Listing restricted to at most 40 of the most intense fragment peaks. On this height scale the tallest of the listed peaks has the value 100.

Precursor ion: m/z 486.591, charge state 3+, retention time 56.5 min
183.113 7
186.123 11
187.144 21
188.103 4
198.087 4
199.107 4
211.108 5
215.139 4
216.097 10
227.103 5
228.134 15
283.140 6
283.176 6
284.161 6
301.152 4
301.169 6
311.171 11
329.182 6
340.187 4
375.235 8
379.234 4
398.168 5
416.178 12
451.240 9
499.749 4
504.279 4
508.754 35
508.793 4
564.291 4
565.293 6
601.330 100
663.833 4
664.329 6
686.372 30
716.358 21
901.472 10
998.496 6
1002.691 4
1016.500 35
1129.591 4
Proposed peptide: INTIN(+0.98)GKDPEVTR, very high, 99%
Modified residues: deamidation on N5 | Protein's organism: Chlorobaculum tepidum | Residues the ladder does not order: I1-N2, G6-K7, V11-R13
Fragment matches: {"186.123": "GK internal", "187.144": "TI-CO internal", "188.103": "NT-CO internal", "198.087": "NT-H2O internal", "199.107": "PE-CO internal", "211.108": "b2-NH3", "215.139": "TI internal", "216.097": "NT internal", "227.103": "PE internal", "228.134": "b2", "301.152": "N(+0.98)GK internal", "301.169": "y5^2", "311.171": "b3-H2O", "329.182": "b3", "375.235": "y3", "416.178": "N(+0.98)GKD internal", "451.240": "y8^2", "499.749": "y9-H2O^2", "504.279": "y4", "508.754": "y9^2", "565.293": "y10^2", "601.330": "y5", "663.833": "y12-H2O^2", "664.329": "y12-NH3^2", "716.358": "y6", "901.472": "y8", "998.496": "y9-H2O", "1016.500": "y9", "1129.591": "y10"}

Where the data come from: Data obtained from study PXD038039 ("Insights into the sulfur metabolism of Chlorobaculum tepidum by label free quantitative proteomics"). Species of origin: Chlorobaculum tepidum TLS. The digesting enzyme was trypsin. The method of fragmentation was HCD.